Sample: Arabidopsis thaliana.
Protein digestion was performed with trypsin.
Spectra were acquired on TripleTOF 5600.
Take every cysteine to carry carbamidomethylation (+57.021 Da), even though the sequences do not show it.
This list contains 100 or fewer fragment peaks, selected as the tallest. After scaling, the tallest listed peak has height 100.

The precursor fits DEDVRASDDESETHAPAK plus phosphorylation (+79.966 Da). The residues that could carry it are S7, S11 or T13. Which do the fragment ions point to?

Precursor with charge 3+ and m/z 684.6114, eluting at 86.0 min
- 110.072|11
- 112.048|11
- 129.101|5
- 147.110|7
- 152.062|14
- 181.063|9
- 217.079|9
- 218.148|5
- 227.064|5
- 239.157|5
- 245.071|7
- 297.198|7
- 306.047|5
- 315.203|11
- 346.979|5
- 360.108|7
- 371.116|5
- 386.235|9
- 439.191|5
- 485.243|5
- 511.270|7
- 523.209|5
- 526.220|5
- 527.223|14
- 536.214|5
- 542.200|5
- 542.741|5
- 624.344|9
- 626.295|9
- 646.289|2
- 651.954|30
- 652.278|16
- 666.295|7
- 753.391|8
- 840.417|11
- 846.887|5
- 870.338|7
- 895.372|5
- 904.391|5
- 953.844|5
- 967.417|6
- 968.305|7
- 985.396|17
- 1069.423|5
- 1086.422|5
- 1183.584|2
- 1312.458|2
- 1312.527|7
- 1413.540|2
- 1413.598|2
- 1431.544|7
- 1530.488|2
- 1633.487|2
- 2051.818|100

y9²⁺ at 485.243, y10²⁺ at 542.741 and y8 at 840.417 can be explained by S7 but not by S11. The ions y6 at 624.344, y7 at 753.391 and y8 at 840.417 fit S7 and not T13. Result: site S7, DEDVRAS[+79.9663]DDESETHAPAK.

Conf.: almost certain, 99%
Peak labels:
110.072	imm H
129.101	y1-H2O
217.079	a2
218.148	y2
227.064	b2-H2O
315.203	y3
360.108	b3
386.235	y4
439.191	int(ETHA)
485.243	y9²⁺
542.741	y10²⁺
624.344	y6
651.954	prec-H3PO4³⁺
753.391	y7
840.417	y8
895.372	y16-H2O²⁺
904.391	y16²⁺
985.396	b9-H3PO4
1431.544	b13-H3PO4
2051.818	prec